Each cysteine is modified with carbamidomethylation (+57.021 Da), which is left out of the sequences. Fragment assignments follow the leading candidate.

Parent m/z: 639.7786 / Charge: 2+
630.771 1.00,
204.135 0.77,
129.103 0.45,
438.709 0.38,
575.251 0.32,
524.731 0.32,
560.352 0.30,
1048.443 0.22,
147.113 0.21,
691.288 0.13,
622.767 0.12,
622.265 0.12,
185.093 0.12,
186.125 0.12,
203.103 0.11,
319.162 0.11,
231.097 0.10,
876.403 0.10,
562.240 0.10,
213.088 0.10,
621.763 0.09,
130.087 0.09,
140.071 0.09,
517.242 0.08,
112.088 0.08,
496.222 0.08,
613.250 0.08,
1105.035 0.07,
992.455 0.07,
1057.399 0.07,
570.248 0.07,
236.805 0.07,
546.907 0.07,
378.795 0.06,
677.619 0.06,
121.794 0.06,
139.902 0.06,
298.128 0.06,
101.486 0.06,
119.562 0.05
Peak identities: 147.11 [y1], 204.14 [y2], 319.16 [y3], 562.24 [y5], 691.29 [y6], 876.40 [y8], 438.71 [y8 2+], 496.22 [y9 2+], 1048.44 [y10], 524.73 [y10 2+], 575.25 [y11 2+], 231.10 [b2], 129.10 [y1-H2O], 130.09 [y1-NH3], 186.13 [y2-H2O], 213.09 [b2-H2O], 570.25 [b6-H2O], 1057.40 [b10-H2O], 203.10 [a2], 630.77 [parent-H2O 2+]
Peptide matches:
#1 ETGDGKENEDGK (0.99)
Modifications: none | Elemental formula: C49H79N15O25 | Monoisotopic mass: 1277.5372 Da | Cleavages seen: 9 of 11 | Source protein: High mobility group nucleosome-binding domain-containing protein 5 (HMGN5, P82970) | Protein's organism: Homo sapiens | Order not fixed by the main ion series: G5-K6, N8-E9

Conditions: Species: Homo sapiens. Recorded for this sample: material: cell line; strain: TOV112D. Peptides were produced with trypsin as the protease. Fragmentation type: HCD.